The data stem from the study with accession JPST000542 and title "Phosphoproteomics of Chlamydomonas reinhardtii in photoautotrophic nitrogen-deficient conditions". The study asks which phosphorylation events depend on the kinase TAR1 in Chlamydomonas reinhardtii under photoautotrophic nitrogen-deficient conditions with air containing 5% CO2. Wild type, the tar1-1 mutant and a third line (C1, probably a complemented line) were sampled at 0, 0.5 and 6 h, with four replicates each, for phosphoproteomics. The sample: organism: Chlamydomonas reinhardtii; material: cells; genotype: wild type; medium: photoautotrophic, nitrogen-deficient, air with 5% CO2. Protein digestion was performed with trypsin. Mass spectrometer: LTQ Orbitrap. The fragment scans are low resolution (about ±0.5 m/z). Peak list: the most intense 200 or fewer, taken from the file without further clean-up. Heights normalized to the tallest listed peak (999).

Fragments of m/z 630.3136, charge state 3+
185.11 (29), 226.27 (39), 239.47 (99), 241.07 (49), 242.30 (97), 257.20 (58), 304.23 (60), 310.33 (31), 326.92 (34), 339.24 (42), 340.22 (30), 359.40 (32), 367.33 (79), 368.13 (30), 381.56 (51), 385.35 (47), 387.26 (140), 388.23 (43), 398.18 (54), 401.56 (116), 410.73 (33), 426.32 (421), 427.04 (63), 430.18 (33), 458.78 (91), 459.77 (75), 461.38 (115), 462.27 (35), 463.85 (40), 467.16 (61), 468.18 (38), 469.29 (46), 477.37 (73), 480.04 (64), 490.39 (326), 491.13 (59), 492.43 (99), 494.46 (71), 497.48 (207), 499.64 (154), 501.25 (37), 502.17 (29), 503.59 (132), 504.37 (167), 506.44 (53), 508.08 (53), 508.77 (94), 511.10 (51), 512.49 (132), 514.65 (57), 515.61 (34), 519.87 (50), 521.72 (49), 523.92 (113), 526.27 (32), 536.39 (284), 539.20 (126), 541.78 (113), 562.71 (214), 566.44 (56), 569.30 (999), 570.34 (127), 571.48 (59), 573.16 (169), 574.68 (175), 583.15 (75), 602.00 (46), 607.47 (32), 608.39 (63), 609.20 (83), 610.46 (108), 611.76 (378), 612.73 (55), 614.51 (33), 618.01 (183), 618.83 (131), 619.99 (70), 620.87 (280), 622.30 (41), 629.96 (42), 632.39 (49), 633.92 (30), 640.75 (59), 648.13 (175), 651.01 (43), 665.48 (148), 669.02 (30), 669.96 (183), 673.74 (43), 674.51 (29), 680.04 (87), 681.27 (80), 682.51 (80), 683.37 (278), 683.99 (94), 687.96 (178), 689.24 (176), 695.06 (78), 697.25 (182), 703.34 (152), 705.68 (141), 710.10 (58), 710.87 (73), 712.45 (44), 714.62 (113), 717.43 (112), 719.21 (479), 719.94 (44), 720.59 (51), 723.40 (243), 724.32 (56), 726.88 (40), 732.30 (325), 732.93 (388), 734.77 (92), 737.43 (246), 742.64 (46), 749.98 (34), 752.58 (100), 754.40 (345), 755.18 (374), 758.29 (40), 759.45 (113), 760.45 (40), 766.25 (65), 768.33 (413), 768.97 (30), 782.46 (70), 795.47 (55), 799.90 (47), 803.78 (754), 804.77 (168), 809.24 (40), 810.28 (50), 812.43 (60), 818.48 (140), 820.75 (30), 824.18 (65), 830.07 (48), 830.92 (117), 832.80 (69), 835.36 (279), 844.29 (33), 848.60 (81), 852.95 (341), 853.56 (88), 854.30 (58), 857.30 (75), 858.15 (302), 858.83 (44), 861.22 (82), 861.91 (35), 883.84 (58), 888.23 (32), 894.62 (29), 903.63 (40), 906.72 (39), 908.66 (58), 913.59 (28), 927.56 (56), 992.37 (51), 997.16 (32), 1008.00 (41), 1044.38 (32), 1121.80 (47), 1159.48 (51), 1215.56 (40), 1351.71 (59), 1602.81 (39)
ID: LAVAAAEADAARS[Phospho]PKPDR, firm
PTMs: phosphorylation on S13
Precursor error: -0.8 ppm
Matched intensity: 36%
Bonds covered: 8 of 17
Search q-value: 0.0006
Measured neutral mass: 1887.919 Da
Fragment ions:
387.26	y3 +PDR
539.20	y9++
732.30	y13++
768.33	y14++ +A
512.49	y14+++
803.78	y15++ +A
852.95	y16++ +V
569.30	y16+++
185.11	b2 +LA
426.32	b5 +VAA
497.48	b6 +A
812.43	b9 +EAD
858.15	b17++
908.66	y8-H3PO4
490.39	y9-H3PO4++
648.13	y12-H3PO4++
683.37	y13-H3PO4++
723.40	y13-H2O++
719.21	y14-H3PO4++
754.40	y15-H3PO4++
608.39	b7-H2O
809.24	b17-H3PO4++
687.96	b14++ or y12-H2O++
697.25	y12++ or b8
388.23	y3 13C